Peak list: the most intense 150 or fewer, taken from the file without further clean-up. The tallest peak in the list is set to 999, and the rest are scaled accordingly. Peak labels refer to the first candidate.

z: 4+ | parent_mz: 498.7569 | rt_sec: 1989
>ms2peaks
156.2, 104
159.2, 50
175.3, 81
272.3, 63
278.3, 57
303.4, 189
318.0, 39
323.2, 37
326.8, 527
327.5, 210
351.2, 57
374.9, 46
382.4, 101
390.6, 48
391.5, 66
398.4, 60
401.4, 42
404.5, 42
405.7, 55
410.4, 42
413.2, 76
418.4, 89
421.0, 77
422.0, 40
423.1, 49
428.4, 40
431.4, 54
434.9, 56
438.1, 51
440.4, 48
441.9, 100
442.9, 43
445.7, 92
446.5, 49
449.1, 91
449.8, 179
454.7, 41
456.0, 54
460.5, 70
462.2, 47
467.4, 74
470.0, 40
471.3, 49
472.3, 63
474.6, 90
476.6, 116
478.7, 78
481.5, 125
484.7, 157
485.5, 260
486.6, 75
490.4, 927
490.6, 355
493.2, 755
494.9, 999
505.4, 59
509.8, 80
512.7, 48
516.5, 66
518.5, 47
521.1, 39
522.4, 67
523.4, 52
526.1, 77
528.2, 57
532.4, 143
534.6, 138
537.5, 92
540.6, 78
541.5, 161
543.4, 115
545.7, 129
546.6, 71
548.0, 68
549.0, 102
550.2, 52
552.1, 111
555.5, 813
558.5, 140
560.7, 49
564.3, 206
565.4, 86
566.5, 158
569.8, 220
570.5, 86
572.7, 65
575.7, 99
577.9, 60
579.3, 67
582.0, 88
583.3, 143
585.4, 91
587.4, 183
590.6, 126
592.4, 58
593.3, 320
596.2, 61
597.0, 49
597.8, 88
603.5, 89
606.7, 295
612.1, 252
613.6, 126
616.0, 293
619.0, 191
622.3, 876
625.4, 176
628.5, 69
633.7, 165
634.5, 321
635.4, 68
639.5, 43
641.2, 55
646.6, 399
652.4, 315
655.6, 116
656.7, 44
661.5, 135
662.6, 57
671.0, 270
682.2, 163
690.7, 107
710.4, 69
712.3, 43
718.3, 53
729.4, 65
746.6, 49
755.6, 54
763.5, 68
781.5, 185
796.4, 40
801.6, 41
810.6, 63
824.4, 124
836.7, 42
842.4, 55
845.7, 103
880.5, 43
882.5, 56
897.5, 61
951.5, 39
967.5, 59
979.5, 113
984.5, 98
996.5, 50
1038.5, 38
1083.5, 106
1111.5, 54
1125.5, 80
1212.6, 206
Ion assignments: 175.3 (y_1 +R), 606.7 (y_12++), 671.0 (y_13++ +E), 622.3 (y_18+++), 440.4 (b_4), 555.5 (b_5 +D), 652.4 (b_6 +P), 326.8 (b_6++), 781.5 (b_7 +E), 996.5 (b_10 +AGS), 634.5 (b_6-H2O), 824.4 (b_16++ or a_8)
Peptide: QDPVDPEAGSVPDAIRAVR
Confidence: 80%
Neutral mass: 1990.998 Da

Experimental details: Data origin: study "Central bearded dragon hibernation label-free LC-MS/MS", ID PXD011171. The sample comes from Pogona vitticeps. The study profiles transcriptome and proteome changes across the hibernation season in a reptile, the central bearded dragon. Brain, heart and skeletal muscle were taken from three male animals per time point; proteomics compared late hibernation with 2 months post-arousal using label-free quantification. Tissue homogenized in RIPA buffer with protease inhibitors, trypsin digestion, nanoLC C18 60 min gradient, Orbitrap Fusion Lumos positive DDA, HCD with ion-trap MS2, label-free quantification, Mascot search. Enzyme used for proteolysis: trypsin. Instrument = Orbitrap Fusion Lumos. Fragment masses are of low resolution, good to about 0.5 m/z.